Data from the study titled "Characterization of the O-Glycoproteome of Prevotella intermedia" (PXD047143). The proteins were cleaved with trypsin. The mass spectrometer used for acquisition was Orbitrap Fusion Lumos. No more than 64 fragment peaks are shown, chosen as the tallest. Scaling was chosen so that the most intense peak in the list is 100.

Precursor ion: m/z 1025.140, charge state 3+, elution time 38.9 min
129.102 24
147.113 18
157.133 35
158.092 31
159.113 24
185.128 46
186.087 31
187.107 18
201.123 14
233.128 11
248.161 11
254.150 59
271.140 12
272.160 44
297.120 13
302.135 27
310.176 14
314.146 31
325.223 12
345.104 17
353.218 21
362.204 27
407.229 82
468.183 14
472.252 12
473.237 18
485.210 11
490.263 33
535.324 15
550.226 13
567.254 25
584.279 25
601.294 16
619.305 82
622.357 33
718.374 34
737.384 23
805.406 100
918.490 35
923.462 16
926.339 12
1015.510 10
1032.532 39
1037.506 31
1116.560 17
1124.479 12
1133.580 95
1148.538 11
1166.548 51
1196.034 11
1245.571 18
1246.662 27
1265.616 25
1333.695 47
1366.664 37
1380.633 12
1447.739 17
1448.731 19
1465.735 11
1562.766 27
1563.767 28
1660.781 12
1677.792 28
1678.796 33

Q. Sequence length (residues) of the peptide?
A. Peptide length = 26 residues.

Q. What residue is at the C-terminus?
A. Lysine, i.e. K.

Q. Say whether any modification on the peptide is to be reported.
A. Yes, it bears carbamidomethylation on C13.

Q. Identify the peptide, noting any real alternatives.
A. {"NAQGNVVMDKFEC(+57.02)DVTVENWDSKPYK": "confident"}

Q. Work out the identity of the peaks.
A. 407.229 is y3 | 1166.548 is y9 | 1366.664 is y11 | 622.357 is y5 | 186.087 is b2 | 158.092 is a2 | 314.146 is b3 | 1037.506 is y8 | 584.279 is b6 | 567.254 is b6-NH3 | 1265.616 is y10 | 129.102 is y1-H2O | 737.384 is y6 | 1245.571 is y20²⁺ | 147.113 is y1 | 923.462 is y7 | 535.324 is y4 | 468.183 is b5-NH3 | 310.176 is y2 | 297.120 is b3-NH3 | 1380.633 is y23²⁺ | 271.140 is GNV internal | 1465.735 is y12 | 1196.034 is y19²⁺ | 485.210 is b5 | 1148.538 is y9-H2O

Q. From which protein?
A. Pyrogenic exotoxin B (PI172_0345, A0AAD1F6E0), residues 633 to 658.

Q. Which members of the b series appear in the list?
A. b2, b3, b5 and b6.

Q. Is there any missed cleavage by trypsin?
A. Missed sites: 1, after K10.

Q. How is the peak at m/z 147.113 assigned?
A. You are looking at y1 at m/z 147.113, which corresponds to the last residue (K), charge 1+.